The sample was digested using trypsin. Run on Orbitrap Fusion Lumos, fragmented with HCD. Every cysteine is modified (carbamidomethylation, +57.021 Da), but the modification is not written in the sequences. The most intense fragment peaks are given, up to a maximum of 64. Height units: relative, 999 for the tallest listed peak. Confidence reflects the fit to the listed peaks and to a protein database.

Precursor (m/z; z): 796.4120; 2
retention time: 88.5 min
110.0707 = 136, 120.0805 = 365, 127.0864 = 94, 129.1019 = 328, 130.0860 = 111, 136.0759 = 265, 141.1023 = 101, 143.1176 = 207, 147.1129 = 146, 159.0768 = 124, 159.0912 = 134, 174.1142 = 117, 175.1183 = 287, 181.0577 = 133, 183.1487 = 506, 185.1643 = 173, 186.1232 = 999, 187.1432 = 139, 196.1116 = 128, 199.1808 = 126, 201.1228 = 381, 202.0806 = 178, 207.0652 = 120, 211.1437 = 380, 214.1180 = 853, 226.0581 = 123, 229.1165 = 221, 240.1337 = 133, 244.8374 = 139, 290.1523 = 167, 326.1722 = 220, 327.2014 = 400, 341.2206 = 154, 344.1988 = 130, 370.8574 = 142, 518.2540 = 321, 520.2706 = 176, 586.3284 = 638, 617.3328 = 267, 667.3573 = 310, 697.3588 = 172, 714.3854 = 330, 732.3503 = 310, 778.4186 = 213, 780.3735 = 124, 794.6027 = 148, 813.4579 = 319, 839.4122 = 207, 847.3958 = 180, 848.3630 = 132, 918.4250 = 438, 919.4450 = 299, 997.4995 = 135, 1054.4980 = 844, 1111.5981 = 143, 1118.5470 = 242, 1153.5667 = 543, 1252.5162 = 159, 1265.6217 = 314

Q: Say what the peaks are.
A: 120.08 = imm(F), 129.10 = y1-H2O, 130.09 = y1-NH3, 147.11 = y1, 159.09 = imm(W), 186.12 = a2, 196.11 = b2-H2O, 214.12 = b2, 327.20 = b3, 518.25 = y5, 617.33 = y6, 732.35 = y7, 918.43 = y8, 1118.55 = y10, 1265.62 = y11

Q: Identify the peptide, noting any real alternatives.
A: NVIFTVWDVGGQEK (99%)

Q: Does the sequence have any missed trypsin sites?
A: Missed sites: 0.

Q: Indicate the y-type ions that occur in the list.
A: y1, y5, y6, y7, y8, y10 and y11.

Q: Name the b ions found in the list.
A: b2 and b3.